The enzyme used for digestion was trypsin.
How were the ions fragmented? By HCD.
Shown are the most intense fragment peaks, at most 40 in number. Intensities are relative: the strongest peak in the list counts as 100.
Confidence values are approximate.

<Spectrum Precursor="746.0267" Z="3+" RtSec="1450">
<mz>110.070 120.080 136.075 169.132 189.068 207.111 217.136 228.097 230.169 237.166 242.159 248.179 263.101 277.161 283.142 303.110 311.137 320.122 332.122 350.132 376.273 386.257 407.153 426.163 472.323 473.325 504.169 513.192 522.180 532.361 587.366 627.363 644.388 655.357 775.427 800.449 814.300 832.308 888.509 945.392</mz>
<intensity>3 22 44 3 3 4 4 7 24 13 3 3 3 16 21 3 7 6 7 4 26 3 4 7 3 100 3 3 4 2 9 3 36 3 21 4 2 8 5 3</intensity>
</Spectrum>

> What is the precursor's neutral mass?
The m/z less the proton mass (1.00728), all multiplied by 3, is 2235.058 Da.

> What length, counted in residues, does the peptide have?
The peptide has 19 residues.

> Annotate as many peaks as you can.
y1+ +K(+229.16) at 376.273, y2+ +P at 473.325, y2++ at 237.166, y3+ +N at 587.366, y4+ +G at 644.388, y5+ +M at 775.427, y6+ +I at 888.509, b2+ +YF at 311.137, b3+ +D at 426.163, b4+ +S at 513.192, b7+ +FGD at 832.308, b8+ +L at 945.392, y4-NH3+ at 627.363, b7-H2O+ at 814.300, a2+ at 283.142, MG internal at 189.068, FD internal at 263.101, MGN internal at 303.110, FGD internal at 320.122, FDS-H2O internal at 332.122, FDS internal at 350.132, DSFG internal at 407.153, F immonium at 120.080, Y immonium at 136.075, whole tag at 230.169

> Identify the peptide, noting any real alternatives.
{"YFDSFGDLSSASAIMGNPK(+229.16)": 0.99}